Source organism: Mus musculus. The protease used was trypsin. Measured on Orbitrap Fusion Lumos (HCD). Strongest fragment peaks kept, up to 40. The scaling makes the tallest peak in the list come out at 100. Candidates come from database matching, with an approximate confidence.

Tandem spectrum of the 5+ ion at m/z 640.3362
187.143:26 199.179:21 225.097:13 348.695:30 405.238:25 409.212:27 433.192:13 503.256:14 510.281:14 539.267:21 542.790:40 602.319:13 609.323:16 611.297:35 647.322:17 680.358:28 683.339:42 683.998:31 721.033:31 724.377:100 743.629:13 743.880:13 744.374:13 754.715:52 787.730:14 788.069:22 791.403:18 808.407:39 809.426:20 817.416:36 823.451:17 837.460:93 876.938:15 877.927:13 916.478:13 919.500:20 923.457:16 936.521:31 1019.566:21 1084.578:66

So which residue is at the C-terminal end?
F = phenylalanine.

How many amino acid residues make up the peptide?
Its length is 29 residues.

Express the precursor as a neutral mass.
3196.645 Da. Working: subtract the proton mass 1.00728 from the m/z, then multiply by 5.

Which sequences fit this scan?
LLSHC(+57.02)LLVTLASHHPADFTPAVHASLDKF
Probability correct: 0.99
Other candidates: n/a

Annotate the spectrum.
199.179 (a2); 225.097 (internal-SH); 409.212 (y3); 433.192 (internal-ASHH); 510.281 (b9-H2O++); 539.267 (y15+++); 542.790 (y10++); 609.323 (y5); 611.297 (b5); 680.358 (y6); 683.339 (y19+++); 721.033 (y20+++); 724.377 (b6); 754.715 (y21+++); 787.730 (y22+++); 788.069 (y22+++ M+1); 808.407 (y15++); 817.416 (y7); 837.460 (b7); 876.938 (y16++); 916.478 (y8); 936.521 (b8); 1019.566 (b9-H2O); 1084.578 (y10)